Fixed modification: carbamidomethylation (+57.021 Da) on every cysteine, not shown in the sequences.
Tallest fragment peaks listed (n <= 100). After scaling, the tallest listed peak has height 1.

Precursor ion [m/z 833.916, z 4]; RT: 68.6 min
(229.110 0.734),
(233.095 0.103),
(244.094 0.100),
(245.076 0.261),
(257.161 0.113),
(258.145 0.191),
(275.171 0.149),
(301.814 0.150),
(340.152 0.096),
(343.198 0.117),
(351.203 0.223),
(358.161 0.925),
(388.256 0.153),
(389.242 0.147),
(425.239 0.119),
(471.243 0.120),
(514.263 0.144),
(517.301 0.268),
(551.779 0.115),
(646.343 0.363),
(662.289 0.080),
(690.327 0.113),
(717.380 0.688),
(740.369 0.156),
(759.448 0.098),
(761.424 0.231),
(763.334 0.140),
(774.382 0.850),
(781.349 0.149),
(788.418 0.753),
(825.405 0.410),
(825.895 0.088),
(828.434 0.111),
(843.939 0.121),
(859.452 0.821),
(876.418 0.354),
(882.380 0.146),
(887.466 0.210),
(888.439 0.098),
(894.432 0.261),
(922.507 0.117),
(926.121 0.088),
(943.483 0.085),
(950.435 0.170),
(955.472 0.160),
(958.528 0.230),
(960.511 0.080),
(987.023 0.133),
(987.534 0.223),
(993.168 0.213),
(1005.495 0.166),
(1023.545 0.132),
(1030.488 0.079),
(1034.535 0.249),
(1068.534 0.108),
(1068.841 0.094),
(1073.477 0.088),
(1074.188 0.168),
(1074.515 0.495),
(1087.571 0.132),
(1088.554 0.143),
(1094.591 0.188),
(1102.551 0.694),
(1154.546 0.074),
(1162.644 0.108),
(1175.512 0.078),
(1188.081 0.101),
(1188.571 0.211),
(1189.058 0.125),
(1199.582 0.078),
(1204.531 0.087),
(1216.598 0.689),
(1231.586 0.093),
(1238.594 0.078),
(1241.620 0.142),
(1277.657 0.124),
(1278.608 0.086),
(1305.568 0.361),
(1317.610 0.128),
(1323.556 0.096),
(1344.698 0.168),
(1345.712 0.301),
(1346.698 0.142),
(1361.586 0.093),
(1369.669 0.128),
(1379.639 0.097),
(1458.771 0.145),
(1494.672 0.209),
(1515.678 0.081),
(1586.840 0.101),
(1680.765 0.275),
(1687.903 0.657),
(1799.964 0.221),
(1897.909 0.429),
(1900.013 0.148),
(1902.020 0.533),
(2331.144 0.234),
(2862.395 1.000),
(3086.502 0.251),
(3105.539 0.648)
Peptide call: IDELSNDSKDNEATITQLKEEVAAAEELQK via the M+1 peak
Probability: 75%
Lower-ranked matches: IDELSNDSKDNEATITQ(+0.98)LKEEVAAAEELQK, probability 5%
From protein: Uncharacterized protein (SMACR_03465, A0A8S8ZXP4) | Taxon: Sordaria macrospora
Peak identities for the leading candidate:
257.161,y2-H2O
258.145,y2-NH3
275.171,y2
340.152,b3-H2O
343.198,internal-ITQ
358.161,b3
388.256,y3
471.243,b4
517.301,y4
646.343,y5
717.380,y6
788.418,y7
843.939,y15++
859.452,y8
958.528,y9
1087.571,y10
1199.582,y11-NH3
1216.598,y11
1344.698,y12
1345.712,y12 iso1
1799.964,y16
3086.502,y28-NH3

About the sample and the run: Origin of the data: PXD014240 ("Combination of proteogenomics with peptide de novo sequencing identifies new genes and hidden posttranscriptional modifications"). Biological source: Sordaria macrospora. Protein digestion was performed with trypsin.